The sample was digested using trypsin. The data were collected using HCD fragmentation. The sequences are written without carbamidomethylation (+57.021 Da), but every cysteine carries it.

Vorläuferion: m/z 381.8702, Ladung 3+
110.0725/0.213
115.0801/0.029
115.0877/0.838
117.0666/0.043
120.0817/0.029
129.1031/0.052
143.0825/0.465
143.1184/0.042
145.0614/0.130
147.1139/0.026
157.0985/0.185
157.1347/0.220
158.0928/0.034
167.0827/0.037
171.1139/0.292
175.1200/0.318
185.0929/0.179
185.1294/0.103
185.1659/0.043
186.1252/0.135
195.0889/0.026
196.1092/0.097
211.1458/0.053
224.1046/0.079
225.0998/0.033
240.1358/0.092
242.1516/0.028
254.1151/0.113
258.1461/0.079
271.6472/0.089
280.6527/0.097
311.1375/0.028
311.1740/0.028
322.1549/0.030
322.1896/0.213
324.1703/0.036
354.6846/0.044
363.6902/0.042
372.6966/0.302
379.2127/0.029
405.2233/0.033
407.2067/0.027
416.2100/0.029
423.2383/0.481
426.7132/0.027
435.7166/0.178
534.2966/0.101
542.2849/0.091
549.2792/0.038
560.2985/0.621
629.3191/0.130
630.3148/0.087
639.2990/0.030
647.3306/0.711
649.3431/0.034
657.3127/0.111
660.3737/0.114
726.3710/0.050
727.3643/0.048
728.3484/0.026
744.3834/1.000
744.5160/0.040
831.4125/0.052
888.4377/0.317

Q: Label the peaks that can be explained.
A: Imm-H = 110.0725 | a2 = 115.0877 | internal GS-CO = 117.0666 | Imm-F = 120.0817 | b2 = 143.0825 | internal LG-CO = 143.1184 | internal GS = 145.0614 | internal SP-CO = 157.0985 | internal AL-CO = 157.1347 | y1-NH3 = 158.0928 | internal SP-H2O = 167.0827 | internal LG = 171.1139 | y1 = 175.1200 | internal SP = 185.0929 | internal AL = 185.1294 | internal SH = 225.0998 | internal LGS-H2O = 240.1358 | internal ALG = 242.1516 | internal LGS = 258.1461 | y4-H2O++ = 271.6472 | y4++ = 280.6527 | internal PSH = 322.1549 | y2 = 322.1896 | y5++ = 324.1703 | y6-H2O++ = 363.6902 | y6++ = 372.6966 | y3-H2O = 405.2233 | y7-H2O++ = 407.2067 | y7++ = 416.2100 | y3 = 423.2383 | y8-H2O++ = 435.7166 | y4-H2O = 542.2849 | y4 = 560.2985 | y5-H2O = 629.3191 | y5 = 647.3306 | y6-H2O = 726.3710 | y6-NH3 = 727.3643 | y6 = 744.3834 | y7 = 831.4125 | y8 = 888.4377

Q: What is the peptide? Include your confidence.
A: {"AALGSPSHTFR": 0.99}

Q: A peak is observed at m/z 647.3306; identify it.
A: The peak at m/z 647.3306 is the ion y5, which here means the last 5 residues (SHTFR), charge 1+.

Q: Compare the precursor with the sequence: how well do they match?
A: The theoretical value, m/z 381.8684, yields a relative error of +4.8 ppm.

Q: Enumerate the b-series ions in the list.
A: b2.